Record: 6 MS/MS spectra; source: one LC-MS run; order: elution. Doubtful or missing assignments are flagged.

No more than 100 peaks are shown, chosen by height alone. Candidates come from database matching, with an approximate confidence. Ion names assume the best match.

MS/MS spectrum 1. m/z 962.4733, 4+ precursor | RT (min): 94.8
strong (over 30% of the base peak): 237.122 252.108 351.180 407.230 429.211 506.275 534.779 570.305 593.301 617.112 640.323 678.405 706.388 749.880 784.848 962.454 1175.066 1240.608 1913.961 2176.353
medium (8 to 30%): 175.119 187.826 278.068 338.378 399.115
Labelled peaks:
- y6+, 678.405
- b11++, 570.305
- b2+, 252.108
- b14++, 749.880
- b3+, 351.180
- b10++, 534.779
- b6+, 706.388
- b18+++, 640.323
- y11+, 1240.608
- b9++, 506.275
- b5+, 593.301
- y1+, 175.119
Sequence: HNVIEIPAHGAPFDPSVHEALSSEATDQM[+15.9949]APGHIVR at M+1
How sure: fairly confident, 90%
Chemical formula: C167H257N49O54S
Explained intensity: 53%
From protein: Protein GrpE (grpE, Q6MGQ3)
Observed mass: 3845.864 Da (M+1 peak)

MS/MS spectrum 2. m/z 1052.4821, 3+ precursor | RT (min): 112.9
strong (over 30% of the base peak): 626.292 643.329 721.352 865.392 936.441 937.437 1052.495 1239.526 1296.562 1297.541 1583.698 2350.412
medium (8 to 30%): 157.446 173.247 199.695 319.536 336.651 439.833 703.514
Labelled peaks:
- y10+, 936.441
- y9+, 865.392
- y14+, 1296.562
- y13+, 1239.526
- y17+, 1583.698
- b6-NH3+, 626.292
- y10+ iso1, 937.437
- b6+, 643.329
- y7+, 721.352
Sequence: MANNLVGAMNTQALAATDAGSSEAGSGSSEVSR at M+1
How sure: doubtful, 35%
Competing matches: MANNLVGAMN[+0.9840]TQALAATDAGSSEAGSGSSEVSR, doubtful, 15%; something else, tentative, 50%
A deamidated peptide is hard to tell from a heavier isotope of the unmodified one.
Observed mass: 3154.424 Da (M+1 peak)

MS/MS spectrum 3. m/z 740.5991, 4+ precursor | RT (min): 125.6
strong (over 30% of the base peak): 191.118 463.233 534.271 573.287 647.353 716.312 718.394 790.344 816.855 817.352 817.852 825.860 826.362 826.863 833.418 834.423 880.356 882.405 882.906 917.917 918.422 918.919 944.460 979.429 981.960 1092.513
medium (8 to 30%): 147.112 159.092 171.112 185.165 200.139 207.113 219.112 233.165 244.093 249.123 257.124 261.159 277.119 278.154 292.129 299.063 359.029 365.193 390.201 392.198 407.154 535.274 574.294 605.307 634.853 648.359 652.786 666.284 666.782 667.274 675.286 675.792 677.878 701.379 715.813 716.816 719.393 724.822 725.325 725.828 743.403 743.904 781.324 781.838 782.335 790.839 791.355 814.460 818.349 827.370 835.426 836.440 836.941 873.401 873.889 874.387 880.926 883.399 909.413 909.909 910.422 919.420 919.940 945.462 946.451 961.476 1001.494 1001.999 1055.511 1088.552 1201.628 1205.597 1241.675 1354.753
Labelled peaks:
- y5+, 534.271
- y8+, 833.418
- b15++ iso1, 826.362
- b15++, 825.860
- b15-NH3++, 817.352
- y6+, 647.353
- b9-NH3+, 880.356
- b15-NH3++ iso1, 817.852
- b15++ iso2, 826.863
- b17++ iso1, 918.422
- b17++ iso2, 918.919
- y4+, 463.233
- y8+ iso1, 834.423
- b17++, 917.917
- y7+, 718.394
- b13-NH3++, 716.312
- b16++ iso1, 882.906
- b15-H2O++, 816.855
- b16++, 882.405
- b14++, 790.344
- y9-NH3+, 944.460
- b13++, 724.822
- y5+ iso1, 535.274
- b13++ iso1, 725.325
- b12-NH3++, 666.782
- b14-NH3++, 781.838
- y9+, 961.476
- y3+, 392.198
- b12++, 675.286
- b15-NH3++ iso2, 818.349
- b13-NH3++ iso1, 716.816
- int(YQD), 407.154
- b17++ iso3, 919.420
- b12-H2O++, 666.284
- b17-NH3++ iso1, 909.909
- int(QD), 244.093
- b16-NH3++, 873.889
- b17-NH3++, 909.413
- int(AAN), 257.124
- b14-NH3++ iso1, 782.335
- int(YQ), 292.129
- immonium W, 159.092
- b13-H2O++, 715.813
- b14++ iso1, 790.839
- y2+, 278.154
- b16-NH3++ iso1, 874.387
- a2+, 200.139
- y6+ iso1, 648.359
- y9-NH3+ iso1, 945.462
- b16-H2O++, 873.401
- y1+, 147.112
- y7+ iso1, 719.393
- b15++ iso3, 827.370
- b12++ iso1, 675.792
- b13++ iso2, 725.828
- b3+, 365.193
- y8+ iso2, 835.426
Sequence: QVHTAMN[+0.9840]GGEWHVMAIAYQDAIAANMK at M+1
How sure: fairly confident, 90%
Chemical formula: C128H196N36O39S3
Explained intensity: 67%
From protein: Chemotaxis protein (B9G79_09725, A0A1Z3N8P6)
Observed mass: 2958.367 Da (M+1 peak)

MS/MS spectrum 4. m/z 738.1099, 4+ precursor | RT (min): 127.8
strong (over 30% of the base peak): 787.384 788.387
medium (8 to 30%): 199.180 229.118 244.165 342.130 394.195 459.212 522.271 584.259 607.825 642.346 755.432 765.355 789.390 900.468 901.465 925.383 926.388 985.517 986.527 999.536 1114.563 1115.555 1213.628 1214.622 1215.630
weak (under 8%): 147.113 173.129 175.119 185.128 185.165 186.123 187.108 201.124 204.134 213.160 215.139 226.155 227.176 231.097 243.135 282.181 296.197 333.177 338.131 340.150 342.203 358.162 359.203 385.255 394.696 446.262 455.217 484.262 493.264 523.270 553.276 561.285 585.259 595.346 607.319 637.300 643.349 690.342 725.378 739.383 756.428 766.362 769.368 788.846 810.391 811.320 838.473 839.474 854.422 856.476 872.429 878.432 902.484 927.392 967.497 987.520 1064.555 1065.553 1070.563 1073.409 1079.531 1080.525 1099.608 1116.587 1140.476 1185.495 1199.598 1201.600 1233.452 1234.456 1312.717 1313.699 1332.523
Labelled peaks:
- b9+, 985.517
- b9+ iso1, 986.527
- b8+, 872.429
- y9+, 1064.555
- b4+, 455.217
- b9-H2O+, 967.497
- b13++, 690.342
- b3-H2O+, 340.150
- b9++, 493.264
- y14++, 854.422
- b3+, 358.162
- y4+, 553.276
- y9+ iso1, 1065.553
- y1+, 175.119
- b9-H2O++, 484.262
Sequence: EDIPAM[+15.9949]AKLAN[+0.9840]AHDFIMKTPQGYQSR
How sure: tentative, 40%
Competing matches: something else, tentative, 60%
Observed mass: 2948.410 Da

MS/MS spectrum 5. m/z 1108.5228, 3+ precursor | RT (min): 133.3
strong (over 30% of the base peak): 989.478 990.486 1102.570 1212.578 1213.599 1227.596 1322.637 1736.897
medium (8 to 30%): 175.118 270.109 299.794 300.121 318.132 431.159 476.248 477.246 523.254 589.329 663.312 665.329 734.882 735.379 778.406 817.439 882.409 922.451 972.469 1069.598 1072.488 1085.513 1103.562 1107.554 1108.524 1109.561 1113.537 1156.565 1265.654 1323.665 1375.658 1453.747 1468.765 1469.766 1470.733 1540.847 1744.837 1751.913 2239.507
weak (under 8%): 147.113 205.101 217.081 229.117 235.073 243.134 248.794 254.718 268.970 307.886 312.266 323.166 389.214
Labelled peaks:
- y10+, 989.478
- y10+ iso1, 990.486
- y13+, 1322.637
- y11+, 1102.570
- b11+, 1212.578
- y8+, 817.439
- y5+, 476.248
- b12+, 1375.658
- b3+, 318.132
- b3-H2O+, 300.121
- y6+, 589.329
- y10-NH3+, 972.469
- y12+, 1265.654
- b10+, 1113.537
- b4-H2O+, 431.159
- int(SM[+15.9949]), 235.073
- y4+, 389.214
- b2+, 217.081
- int(DL), 229.117
- y1+, 147.113
Sequence: SETMLSDVHLVYSM[+15.9949]YDLGYIGDIDLSGNAK at M+1
How sure: fairly confident, 90%
Chemical formula: C145H224N34O51S2
Explained intensity: 42%
From protein: Uncharacterized protein (Bd2359, Q6MKM9)
Observed mass: 3322.547 Da (M+1 peak)

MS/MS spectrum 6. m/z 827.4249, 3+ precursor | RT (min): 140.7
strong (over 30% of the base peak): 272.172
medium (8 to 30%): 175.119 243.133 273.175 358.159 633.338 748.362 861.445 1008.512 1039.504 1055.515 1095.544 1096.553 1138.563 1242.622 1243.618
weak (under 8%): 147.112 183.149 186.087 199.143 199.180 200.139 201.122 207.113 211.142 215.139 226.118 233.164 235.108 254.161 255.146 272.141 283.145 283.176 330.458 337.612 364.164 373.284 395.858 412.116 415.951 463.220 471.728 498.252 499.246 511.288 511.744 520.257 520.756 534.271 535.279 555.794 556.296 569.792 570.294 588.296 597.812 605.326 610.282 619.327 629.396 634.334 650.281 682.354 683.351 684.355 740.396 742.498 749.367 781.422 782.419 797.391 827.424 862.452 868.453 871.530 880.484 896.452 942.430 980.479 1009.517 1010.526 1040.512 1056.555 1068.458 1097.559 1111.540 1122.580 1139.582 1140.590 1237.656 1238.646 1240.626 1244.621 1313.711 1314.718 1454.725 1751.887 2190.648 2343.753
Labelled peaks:
- y2+, 272.172
- y10+, 1242.622
- y6+, 748.362
- y10+ iso1, 1243.618
- y2+ iso1, 273.175
- y9+, 1095.544
- y7+, 861.445
- b10+, 1039.504
- b11+, 1138.563
- y8+, 1008.512
- b2+, 243.133
- b3+, 358.159
- y1+, 175.119
- y9+ iso1, 1096.553
- y5+, 633.338
- y8+ iso1, 1009.517
- a2+, 215.139
- y6+ iso1, 749.367
- y7+ iso1, 862.452
- int(PGK), 283.176
- b11++, 569.792
- b12+, 1237.656
- y10+ iso2, 1244.621
- b10+ iso1, 1040.512
- b10++, 520.257
- b11++ iso1, 570.294
- y4+, 534.271
- int(SFLD), 463.220
- int(FS), 235.108
- y8+ iso2, 1010.526
- int(FS-CO), 207.113
- y9+ iso2, 1097.559
- y4+ iso1, 535.279
- b10++ iso1, 520.756
- b10-NH3++, 511.744
- y2-H2O+, 254.161
- b12++, 619.327
- y2-NH3+, 255.146
- b14-NH3+, 1454.725
- int(PGKVE), 511.288
- b8+, 868.453
- int(VV), 199.143
Sequence: IEDPGKVEGNVVFSFLDVFDPR at M+1
How sure: confident, 99%
Chemical formula: C114H171N27O35
Explained intensity: 71%
From protein: Tryptophan--tRNA ligase (B9G79_15805, A0A1Z3NBT5)
Observed mass: 2479.253 Da (M+1 peak)

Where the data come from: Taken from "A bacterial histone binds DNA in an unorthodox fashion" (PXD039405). The protease here was trypsin. How were the ions fragmented? By HCD.